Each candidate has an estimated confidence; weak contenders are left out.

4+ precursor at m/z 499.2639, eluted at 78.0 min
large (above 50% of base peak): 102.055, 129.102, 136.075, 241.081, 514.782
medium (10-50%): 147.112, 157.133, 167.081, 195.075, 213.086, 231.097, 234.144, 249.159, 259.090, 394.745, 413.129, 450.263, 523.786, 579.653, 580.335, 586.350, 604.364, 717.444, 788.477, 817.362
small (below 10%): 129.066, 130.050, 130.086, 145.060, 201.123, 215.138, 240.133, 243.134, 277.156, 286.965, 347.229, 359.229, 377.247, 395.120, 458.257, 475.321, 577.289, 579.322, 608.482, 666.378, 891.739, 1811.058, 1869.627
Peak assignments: 147.112 -> y1 +K, 234.144 -> y2 +S, 347.229 -> y3 +L, 475.321 -> y4 +K, 604.364 -> y5 +E, 717.444 -> y6 +I, 359.229 -> y6++, 788.477 -> y7 +A, 394.745 -> y7++, 523.786 -> y9++ +EE, 580.335 -> y10++ +I, 579.322 -> y15+++, 259.090 -> b2 +EE, 129.102 -> y1-H2O, 130.086 -> y1-NH3, 586.350 -> y5-H2O, 450.263 -> y8-H2O++, 514.782 -> y9-H2O++, 241.081 -> b2-H2O, 413.129 -> b4-H2O, 817.362 -> b7-H2O, 102.055 -> a1, 231.097 -> a2, 201.123 -> LS internal, 215.138 -> IE-CO internal, 243.134 -> IE internal, 249.159 -> YI-CO internal, 277.156 -> YI internal, 458.257 -> EKLS internal, 136.075 -> immonium Y
Hits:
1) EEN[+0.9840]GLKYIEEAIEKLSK	99%
Chemical formula: C88H144N20O32
Precursor mass error: +0.5 ppm
Backbone bonds with an ion: 10 of 16
Protein: Glutamine synthetase (GLUL, P15104)
Position in protein: 263-279
Protein's organism: Homo sapiens
Observed mass: 1993.026 Da
Order not fixed by the main ion series: N3-Y7

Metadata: The biological source of the sample is Homo sapiens. Recorded for this sample: material: ejaculated spermatozoa. Enzyme: trypsin. Which fragmentation method? HCD.